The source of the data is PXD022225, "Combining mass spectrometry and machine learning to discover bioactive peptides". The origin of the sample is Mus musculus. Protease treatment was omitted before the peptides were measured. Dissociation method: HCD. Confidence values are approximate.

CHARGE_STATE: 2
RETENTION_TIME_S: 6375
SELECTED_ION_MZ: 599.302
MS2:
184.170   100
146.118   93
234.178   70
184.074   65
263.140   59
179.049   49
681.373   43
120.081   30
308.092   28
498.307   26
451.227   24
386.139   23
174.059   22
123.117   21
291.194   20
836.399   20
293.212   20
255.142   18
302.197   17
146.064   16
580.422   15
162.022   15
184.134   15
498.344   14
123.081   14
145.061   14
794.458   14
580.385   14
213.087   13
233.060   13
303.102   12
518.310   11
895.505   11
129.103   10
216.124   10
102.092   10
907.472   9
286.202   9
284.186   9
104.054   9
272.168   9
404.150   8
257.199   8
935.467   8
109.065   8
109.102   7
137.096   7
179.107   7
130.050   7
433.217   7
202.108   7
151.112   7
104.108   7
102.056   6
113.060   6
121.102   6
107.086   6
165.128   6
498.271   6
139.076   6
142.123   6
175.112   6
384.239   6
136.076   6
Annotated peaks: 263.140 is y2 +PF; 518.310 is y4 +RV; 681.373 is y5 +Y; 794.458 is y6 +L; 895.505 is y7 +T; 174.059 is b1 +(ac)-M; 303.102 is b2 +E; 404.150 is b3 +T; 836.399 is b6 +LYR; 935.467 is b7 +V; 386.139 is b3-H2O; 146.064 is a1; 907.472 is a7; 102.056 is E immonium; 104.054 is M immonium; 120.081 is F immonium; 136.076 is Y immonium
Proposed peptide: (ac)-METLYRVPF (0.99)
PTMs: acetylation on the N-terminus
Protein: Oligosaccharyltransferase complex subunit OSTC (Ostc, Q78XF5)
Position in protein: 1-9